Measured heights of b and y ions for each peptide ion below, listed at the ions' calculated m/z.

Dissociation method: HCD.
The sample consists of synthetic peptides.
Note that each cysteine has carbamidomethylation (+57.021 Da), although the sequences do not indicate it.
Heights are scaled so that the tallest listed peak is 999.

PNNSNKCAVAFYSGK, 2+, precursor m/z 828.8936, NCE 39
147.113 500 y1
204.134 759 y2
212.103 569 b2
291.166 999 y3
326.146 260 b3
413.178 150 b4
454.230 480 y4
527.221 100 b5
601.298 180 y5
602.282 60 b11++
655.316 110 b6
672.335 310 y6
771.404 110 y7
842.441 110 y8
886.384 90 b8
985.452 80 b9
1002.471 70 y9

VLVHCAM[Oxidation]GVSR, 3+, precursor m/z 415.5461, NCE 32
175.119 197 y1
213.160 210 b2
262.151 223 y2
361.219 66 y3
398.676 26 y7++
414.199 26 b7++
418.241 539 y4
449.287 39 b4
467.205 999 y8++
516.739 171 y9++
565.276 105 y5
609.318 26 b5
636.313 276 y6
680.355 66 b6
796.344 644 y7
884.412 13 b8
933.403 118 y8

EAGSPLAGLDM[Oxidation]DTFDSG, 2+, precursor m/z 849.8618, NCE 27
163.071 999 y2
278.098 529 y3
345.140 470 b4
425.167 294 y4
555.277 470 b6
626.314 646 b7
796.420 529 b9
1144.446 411 y11
1274.557 470 b13
1354.583 411 y13

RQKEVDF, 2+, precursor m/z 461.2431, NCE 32
166.086 629 y1
271.656 290 b4++
281.113 589 y2
285.167 190 b2
321.190 350 b5++
378.704 829 b6++
380.182 10 y3
413.262 370 b3
542.305 999 b4
641.373 569 b5
756.400 509 b6

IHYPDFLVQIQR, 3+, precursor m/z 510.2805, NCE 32
175.119 180 y1
251.150 180 b2
272.664 30 y4++
303.178 170 y2
322.198 30 y5++
387.184 20 b6++
414.214 430 b3
416.262 390 y3
443.727 20 b7++
544.320 999 y4
626.293 150 b5
643.389 699 y5
756.473 60 y6
773.362 599 b6
886.446 330 b7
985.514 40 b8
1113.573 20 b9

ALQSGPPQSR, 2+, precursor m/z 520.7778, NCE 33
175.119 50 y1
185.128 270 b2
262.151 110 y2
292.661 170 y5++
313.187 140 b3
321.172 60 y6++
390.210 60 y3
400.219 40 b4
428.717 60 y8++
457.241 20 b5
485.259 10 y9++
487.262 240 y4
584.315 549 y5
641.337 569 y6
728.369 999 y7
856.427 280 y8

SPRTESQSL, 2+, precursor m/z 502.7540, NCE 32
132.102 450 y1
185.092 20 b2
219.134 729 y2
286.145 80 b5++
329.661 80 b6++
341.193 60 b3
393.691 80 b7++
437.207 80 b8++
442.241 40 b4
571.283 549 b5
658.315 539 b6
786.374 999 b7
820.416 30 y7
873.406 340 b8